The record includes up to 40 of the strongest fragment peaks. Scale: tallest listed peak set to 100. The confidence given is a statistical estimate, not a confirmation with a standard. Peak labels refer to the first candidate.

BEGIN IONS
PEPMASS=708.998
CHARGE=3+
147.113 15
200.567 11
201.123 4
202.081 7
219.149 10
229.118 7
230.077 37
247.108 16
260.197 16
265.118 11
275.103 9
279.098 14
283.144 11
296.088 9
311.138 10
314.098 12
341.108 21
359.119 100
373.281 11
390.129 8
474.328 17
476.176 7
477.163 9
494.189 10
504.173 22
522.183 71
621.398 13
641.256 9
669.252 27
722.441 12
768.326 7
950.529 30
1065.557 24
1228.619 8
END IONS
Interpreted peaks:
  147.113 y(1)
  260.197 y(2)
  373.281 y(3)
  474.328 y(4)
  621.398 y(5)
  722.441 y(6)
  950.529 y(9)
  1065.557 y(10)
  1228.619 y(11)
  230.077 b(2)
  359.119 b(3)
  522.183 b(4)
  669.252 b(5)
  768.326 b(6)
  341.108 b(3)-H2O
  504.173 b(4)-H2O
  202.081 a(2)
  494.189 a(4)
  641.256 a(5)
  201.123 VE-CO internal
  229.118 VE internal
  279.098 YD internal
  283.144 YF-CO internal
  311.138 YF internal
Best hit: [Carbamidomethyl]-DGEYFVEYDGGNTFTILK
How sure: 0.70

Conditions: The sample derives from Rattus norvegicus. Experimental condition: method: nanoLC-MS/MS, data-dependent acquisition, label-free. enzyme=trypsin.